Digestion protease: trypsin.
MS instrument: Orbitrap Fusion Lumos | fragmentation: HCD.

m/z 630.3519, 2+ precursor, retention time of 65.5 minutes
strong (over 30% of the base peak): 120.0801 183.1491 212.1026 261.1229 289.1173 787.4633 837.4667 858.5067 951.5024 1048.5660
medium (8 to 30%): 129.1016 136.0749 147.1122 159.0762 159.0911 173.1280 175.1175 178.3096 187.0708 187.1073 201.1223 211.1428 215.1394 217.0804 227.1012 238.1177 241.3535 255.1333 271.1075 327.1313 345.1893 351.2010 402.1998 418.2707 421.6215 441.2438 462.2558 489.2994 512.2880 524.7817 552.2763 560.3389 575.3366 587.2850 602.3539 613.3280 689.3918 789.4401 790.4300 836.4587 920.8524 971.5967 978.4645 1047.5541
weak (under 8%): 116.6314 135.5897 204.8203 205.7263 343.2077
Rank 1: (+26)-DFLAGGIAAAISK
Chance of being right: 0.80
Could also be: none
Precursor neutral mass: 1258.689 Da
Interpreted peaks: 261.12 -> a2+, 289.12 -> b2+, 858.51 -> y10+, 787.46 -> y9+, 120.08 -> immonium F, 402.20 -> b3+, 971.60 -> y11+, 587.29 -> b6+, 489.30 -> y5+, 560.34 -> y6+, 129.10 -> y1-H2O+, 418.27 -> y4+, 147.11 -> y1+, 271.11 -> b2-H2O+